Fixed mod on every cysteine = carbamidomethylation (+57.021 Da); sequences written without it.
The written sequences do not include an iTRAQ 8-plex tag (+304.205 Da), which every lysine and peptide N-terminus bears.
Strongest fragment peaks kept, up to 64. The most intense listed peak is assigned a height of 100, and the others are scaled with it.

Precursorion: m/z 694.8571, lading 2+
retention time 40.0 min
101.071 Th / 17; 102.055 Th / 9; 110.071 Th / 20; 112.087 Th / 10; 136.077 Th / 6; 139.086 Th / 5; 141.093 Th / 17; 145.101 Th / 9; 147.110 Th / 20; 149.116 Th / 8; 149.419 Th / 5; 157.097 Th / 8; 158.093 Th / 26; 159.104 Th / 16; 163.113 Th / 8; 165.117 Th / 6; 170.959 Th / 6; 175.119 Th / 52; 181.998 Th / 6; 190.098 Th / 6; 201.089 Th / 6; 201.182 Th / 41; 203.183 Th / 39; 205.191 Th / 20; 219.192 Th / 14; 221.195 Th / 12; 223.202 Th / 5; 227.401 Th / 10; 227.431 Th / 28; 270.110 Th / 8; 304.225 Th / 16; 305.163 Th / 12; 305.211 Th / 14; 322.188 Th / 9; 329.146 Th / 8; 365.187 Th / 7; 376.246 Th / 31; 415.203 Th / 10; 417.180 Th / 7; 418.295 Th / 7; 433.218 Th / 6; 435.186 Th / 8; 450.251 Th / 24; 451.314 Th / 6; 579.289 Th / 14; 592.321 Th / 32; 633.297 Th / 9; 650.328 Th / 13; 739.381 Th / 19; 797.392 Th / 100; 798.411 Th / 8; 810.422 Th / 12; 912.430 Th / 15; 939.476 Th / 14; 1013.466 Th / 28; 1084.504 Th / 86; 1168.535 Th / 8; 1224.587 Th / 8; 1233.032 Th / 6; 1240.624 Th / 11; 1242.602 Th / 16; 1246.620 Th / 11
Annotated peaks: 101.071 imm. Q | 102.055 imm. E | 112.087 imm. R-NH3 | 158.093 y(1)-NH3 | 175.119 y(1) | 201.089 int(AE) | 305.163 y(2)-NH3 | 305.211 cleaved tag | 322.188 y(2) | 329.146 int(AEQ) | 376.246 b(1) | 433.218 y(3)-NH3 | 435.186 int(TDFA) | 450.251 y(3) | 579.289 y(4) | 592.321 b(3) | 633.297 y(5)-NH3 | 650.328 y(5) | 739.381 b(4) | 797.392 y(6) | 810.422 b(5) | 912.430 y(7) | 939.476 b(6) | 1013.466 y(8)
Assignment: ATDFAEQFR
Certainty: firm
Elemental formula: C55[13C]7H93N16[15N]O19 | Matched intensity: 48% | Bond coverage: 8 of 8 | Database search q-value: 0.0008

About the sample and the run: Material from Capra hircus was analysed. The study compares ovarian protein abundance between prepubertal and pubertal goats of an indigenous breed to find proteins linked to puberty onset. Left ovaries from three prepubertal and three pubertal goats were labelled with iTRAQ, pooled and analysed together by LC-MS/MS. The sample: strain: Anhui white goat; material: ovary; itraq mix: prepubertal and pubertal ovaries. The peptides come from proteins digested with trypsin. Instrument for these spectra: Q Exactive HF.